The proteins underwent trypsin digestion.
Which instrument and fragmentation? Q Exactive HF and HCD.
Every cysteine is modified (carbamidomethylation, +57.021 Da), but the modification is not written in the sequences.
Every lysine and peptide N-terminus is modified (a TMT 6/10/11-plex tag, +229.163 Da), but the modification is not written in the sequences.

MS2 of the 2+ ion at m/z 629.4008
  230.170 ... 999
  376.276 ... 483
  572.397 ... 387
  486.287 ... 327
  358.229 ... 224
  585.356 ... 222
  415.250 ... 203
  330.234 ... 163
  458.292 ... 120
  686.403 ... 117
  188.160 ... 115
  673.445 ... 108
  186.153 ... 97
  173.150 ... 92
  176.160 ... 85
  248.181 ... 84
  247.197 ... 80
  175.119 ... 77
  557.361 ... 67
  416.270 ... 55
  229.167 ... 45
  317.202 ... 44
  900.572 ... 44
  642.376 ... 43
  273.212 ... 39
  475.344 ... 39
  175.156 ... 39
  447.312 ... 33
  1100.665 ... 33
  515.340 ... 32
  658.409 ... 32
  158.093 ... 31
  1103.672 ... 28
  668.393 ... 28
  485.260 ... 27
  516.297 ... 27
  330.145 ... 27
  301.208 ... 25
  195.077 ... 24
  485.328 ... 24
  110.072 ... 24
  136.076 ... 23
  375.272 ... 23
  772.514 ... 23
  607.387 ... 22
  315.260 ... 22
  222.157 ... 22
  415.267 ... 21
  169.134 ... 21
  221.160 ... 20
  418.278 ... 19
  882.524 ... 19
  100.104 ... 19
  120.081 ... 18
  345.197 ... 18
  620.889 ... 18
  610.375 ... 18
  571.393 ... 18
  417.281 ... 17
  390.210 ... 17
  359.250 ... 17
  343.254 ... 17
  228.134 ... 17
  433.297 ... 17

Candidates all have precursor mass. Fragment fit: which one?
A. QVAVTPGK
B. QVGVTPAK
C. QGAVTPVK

QGAVTPVK, option C. The b and y ions that match come to 5 for A, 5 for B and 12 for C.

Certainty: 99%
Peak identities: 228.134 (internal GAV); 230.170 (tag ion); 330.234 (a_1); 358.229 (b_1); 359.250 (y_1-NH3); 376.276 (y_1); 415.250 (b_2); 458.292 (a_3); 475.344 (y_2); 486.287 (b_3); 557.361 (a_4); 572.397 (y_3); 585.356 (b_4); 620.889 (p-NH3²⁺); 658.409 (a_5); 668.393 (b_5-H2O); 673.445 (y_4); 686.403 (b_5); 772.514 (y_5); 882.524 (b_7); 900.572 (y_7)